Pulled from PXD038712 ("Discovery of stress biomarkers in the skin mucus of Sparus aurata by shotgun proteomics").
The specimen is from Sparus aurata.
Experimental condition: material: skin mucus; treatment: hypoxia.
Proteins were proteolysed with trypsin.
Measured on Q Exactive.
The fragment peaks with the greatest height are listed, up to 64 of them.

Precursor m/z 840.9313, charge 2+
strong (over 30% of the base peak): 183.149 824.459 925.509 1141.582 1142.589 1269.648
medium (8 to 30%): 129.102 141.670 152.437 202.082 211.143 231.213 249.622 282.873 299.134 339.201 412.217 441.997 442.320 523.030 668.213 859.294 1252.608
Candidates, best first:
- SNPIQSETPPVDQLR [highly likely, 90%]
Modifications: none | Precursor mass error: +0.1 ppm | Cleavages seen: 6 of 14 | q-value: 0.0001 | From protein: Septin-type G domain-containing protein (A0A671WIY5) | Protein positions: 20-34 | Residues the ladder does not order: S1-N2, S6-E7, P9-R15
Assigned peaks:
| m/z | ion |
|---|---|
| 183.149 | int. PI-CO |
| 202.082 | b2 |
| 211.143 | int. PI |
| 299.134 | b3 |
| 339.201 | int. PIQ |
| 412.217 | b4 |
| 824.459 | y7 |
| 925.509 | y8 |
| 1141.582 | y10 |
| 1142.589 | y10 iso1 |
| 1252.608 | y11-NH3 |
| 1269.648 | y11 |